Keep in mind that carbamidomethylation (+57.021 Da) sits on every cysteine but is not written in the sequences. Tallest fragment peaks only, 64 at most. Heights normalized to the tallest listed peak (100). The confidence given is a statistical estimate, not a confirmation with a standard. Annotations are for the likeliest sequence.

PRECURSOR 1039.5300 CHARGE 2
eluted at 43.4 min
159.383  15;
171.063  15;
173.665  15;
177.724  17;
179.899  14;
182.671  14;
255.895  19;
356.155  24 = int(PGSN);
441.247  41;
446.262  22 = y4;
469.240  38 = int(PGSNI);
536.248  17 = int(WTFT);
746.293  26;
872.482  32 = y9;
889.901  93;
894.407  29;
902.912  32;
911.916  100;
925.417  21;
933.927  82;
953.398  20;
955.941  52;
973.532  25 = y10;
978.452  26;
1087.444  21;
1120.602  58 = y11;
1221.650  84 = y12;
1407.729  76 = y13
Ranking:
1. TTPGSNIWTFTGALNAGEIK 90%
Monoisotopic mass: 2077.0480 Da; Observed mass: 2077.045 Da; Order not shown by the fragments: T1-I7, G12-A16, G17-K20

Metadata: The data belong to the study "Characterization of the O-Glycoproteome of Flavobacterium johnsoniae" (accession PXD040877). Material from Flavobacterium johnsoniae UW101 was analysed. Peptides were produced with trypsin as the protease. The peptides were measured on Orbitrap Fusion Lumos.